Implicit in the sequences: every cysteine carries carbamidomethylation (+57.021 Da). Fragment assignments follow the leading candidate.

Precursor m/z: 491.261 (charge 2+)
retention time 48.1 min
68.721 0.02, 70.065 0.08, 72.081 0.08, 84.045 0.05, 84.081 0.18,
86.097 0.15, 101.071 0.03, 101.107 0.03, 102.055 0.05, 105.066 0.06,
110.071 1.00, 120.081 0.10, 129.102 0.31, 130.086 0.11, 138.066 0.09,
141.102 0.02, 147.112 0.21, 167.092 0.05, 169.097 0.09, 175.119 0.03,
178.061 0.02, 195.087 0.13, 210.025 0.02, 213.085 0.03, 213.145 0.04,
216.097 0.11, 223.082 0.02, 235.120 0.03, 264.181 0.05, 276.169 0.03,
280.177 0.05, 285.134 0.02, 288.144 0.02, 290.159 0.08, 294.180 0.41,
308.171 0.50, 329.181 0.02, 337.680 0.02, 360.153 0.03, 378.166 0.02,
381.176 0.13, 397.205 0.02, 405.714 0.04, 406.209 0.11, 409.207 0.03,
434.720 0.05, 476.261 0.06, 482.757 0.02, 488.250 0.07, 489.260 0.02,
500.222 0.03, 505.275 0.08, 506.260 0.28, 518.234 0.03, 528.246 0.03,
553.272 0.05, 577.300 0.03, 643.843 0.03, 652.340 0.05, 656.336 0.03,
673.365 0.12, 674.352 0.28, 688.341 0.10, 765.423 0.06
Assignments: 70.07 (immonium P) | 84.08 (immonium K-NH3) | 86.10 (immonium L/I) | 101.11 (immonium K) | 110.07 (immonium H) | 120.08 (immonium F) | 129.10 (y1-H2O) | 130.09 (y1-NH3) | 141.10 (int. PA-CO) | 147.11 (y1) | 167.09 (int. GH-CO) | 169.10 (int. PA) | 195.09 (int. GH) | 213.09 (int. PN(deam)) | 235.12 (int. HP) | 276.17 (y2-H2O) | 280.18 (a3) | 290.16 (b3-H2O) | 294.18 (y2) | 308.17 (b3) | 337.68 (y6 2+) | 360.15 (int. PN(deam)F) | 381.18 (int. PAPN(deam)) | 406.21 (y7 2+) | 409.21 (y3) | 434.72 (y8 2+) | 476.26 (b5) | 488.25 (y4-H2O) | 506.26 (y4) | 528.25 (int. PAPN(deam)F) | 577.30 (y5) | 674.35 (y6) | 688.34 (b7)
Candidates:
#1 IGHPAPN(deam)FK, firm, 99%
Formula: C46H68N12O12 | Calculated monoisotopic mass: 980.5080 Da | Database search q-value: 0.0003 | Protein: Peroxiredoxin-1 (PRDX1, Q06830) | Protein positions: 8-16 | Order not fixed by the main ion series: none

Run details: The study covers Homo sapiens and Mus musculus. Proteins were cut into peptides with trypsin. Mass spectrometer: Q Exactive.